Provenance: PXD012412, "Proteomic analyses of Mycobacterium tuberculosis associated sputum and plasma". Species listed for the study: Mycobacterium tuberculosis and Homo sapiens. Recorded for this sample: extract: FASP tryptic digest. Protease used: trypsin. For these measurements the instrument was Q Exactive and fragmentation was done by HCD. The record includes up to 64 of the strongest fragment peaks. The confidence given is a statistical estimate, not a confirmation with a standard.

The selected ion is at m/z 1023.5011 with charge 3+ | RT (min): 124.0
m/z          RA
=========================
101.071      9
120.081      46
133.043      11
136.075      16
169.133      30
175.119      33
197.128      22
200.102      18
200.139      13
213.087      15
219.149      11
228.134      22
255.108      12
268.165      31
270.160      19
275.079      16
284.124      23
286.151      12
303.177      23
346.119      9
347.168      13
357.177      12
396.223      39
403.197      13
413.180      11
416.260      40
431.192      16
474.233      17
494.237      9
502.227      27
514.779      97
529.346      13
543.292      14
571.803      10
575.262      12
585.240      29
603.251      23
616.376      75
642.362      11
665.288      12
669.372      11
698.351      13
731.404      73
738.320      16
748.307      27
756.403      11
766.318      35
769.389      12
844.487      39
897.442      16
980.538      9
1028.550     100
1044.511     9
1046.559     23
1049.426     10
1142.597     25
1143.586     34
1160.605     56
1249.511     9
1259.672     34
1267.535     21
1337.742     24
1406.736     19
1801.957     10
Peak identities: 175.119: y1 +R, 303.177: y2 +Q, 416.260: y3 +I, 529.346: y4 +I, 616.376: y5 +S, 731.404: y6 +D, 844.487: y7 +I, 1046.559: y8 +W[Oxidation], 1160.605: y9 +N, 1259.672: y10 +V, 1406.736: y11 +F, 1801.957: y15, 275.079: b3 +GGC[Carbamidomethyl], 346.119: b4 +A, 603.251: b7 +SGL, 766.318: b8 +Y, 1049.426: b11 +PDA, 1267.535: b13 +FA, 286.151: y2-17, 1028.550: y8-18, 514.779: y8-18^2+, 1142.597: y9-18, 1143.586: y9-17, 571.803: y9-18^2+, 585.240: b7-18, 748.307: b8-18, 575.262: a7, 738.320: a8, 169.133: int(PV-28), 197.128: int(PV), 200.102: int(AQ), 213.087: int(PD), 268.165: int(APV), 284.124: int(PDA), 347.168: int(AQF), 396.223: int(PVAQ), 431.192: int(W[Oxidation]ID), 502.227: int(PDAFA), 543.292: int(PVAQF), 642.362: int(PVAQFV), 101.071: immonium Q, 120.081: immonium F, 133.043: immonium C(cam), 136.075: immonium Y
Candidates:
- GGC[Carbamidomethyl]ASGLYPDAFAPVAQFVNW[Oxidation]IDSIIQR	high, 90%
Elemental formula: C139H206N36O41S
Calculated mass: 3067.4862 Da
Bond coverage: 17 of 27
From protein: Neutrophil elastase (ELANE, P08246)
Location: 221-248
Organism: Homo sapiens
Neutral mass: 3067.481 Da
Order not fixed by the main ion series: G1-C3, S5-L7, P9-A11, F12-A13, P14-Q17